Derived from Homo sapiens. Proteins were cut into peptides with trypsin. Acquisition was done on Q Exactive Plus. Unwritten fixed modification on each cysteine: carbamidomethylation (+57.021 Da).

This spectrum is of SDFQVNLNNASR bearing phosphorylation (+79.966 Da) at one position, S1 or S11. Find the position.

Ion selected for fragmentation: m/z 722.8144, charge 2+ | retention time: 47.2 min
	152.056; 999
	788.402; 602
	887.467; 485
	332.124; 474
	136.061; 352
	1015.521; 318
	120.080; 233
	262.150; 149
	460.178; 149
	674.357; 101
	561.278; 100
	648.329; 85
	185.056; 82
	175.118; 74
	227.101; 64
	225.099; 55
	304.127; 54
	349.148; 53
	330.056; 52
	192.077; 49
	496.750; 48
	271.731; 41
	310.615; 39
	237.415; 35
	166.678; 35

The ion evidence from y7 at 788.402, y8 at 887.467 and y9 at 1015.521 matches a modified S1 and not a modification on S11. Localized to S1: S[+79.9663]DFQVNLNNASR.

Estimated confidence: near certain, 99%
Fragment annotation:
- 788.402: y7
- 887.467: y8
- 332.124: b3-H3PO4
- 1015.521: y9
- 120.080: immonium F
- 262.150: y2
- 460.178: b4-H3PO4
- 674.357: y6
- 561.278: y5
- 185.056: b2-H3PO4
- 175.118: y1